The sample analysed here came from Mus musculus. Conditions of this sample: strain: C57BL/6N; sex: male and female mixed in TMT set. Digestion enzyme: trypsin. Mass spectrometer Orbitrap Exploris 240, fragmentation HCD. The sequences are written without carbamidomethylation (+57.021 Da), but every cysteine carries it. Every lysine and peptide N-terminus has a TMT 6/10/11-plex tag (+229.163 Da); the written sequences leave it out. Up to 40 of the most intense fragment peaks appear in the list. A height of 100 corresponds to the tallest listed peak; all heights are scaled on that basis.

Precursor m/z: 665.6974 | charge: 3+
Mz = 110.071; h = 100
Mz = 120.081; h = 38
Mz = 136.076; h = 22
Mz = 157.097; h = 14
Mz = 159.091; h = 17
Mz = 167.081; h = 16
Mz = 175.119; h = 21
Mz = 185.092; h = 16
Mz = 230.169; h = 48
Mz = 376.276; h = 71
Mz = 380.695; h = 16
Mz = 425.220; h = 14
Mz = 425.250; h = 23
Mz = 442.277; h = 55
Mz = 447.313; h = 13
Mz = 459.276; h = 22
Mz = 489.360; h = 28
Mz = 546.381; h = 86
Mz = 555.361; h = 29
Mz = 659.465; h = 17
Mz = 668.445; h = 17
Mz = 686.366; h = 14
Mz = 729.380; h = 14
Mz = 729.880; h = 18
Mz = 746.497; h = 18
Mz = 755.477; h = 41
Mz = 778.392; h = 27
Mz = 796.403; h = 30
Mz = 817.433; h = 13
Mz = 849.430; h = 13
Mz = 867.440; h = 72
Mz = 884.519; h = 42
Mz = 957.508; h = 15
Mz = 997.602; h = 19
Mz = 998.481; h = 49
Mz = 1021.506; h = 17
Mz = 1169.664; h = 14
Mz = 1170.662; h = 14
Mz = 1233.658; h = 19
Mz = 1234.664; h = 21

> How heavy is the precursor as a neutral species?
1994.070 Da, where the mass equals 3 times (m/z − 1.00728).

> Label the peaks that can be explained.
- 175.119: y1
- 442.277: y4
- 555.361: y5
- 668.445: y6
- 755.477: y7
- 884.519: y8
- 997.602: y9
- 459.276: b2
- 796.403: b5
- 867.440: b6
- 998.481: b7
- 425.250: y4-NH3
- 778.392: b5-H2O
- 849.430: b6-H2O
- 136.076: imm Y
- 230.169: cleaved tag

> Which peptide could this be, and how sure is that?
TQYSSAMLESLLPGIR, very strong
Probably co-isolated: M(+15.99)LISSEDVLHSWAVPSLGLK, charge 4, m/z 664.88; its peaks: y1 376.276, y2 489.360, y3 546.381, y4 659.465, y5 746.497, b7 1021.506, b9 1233.658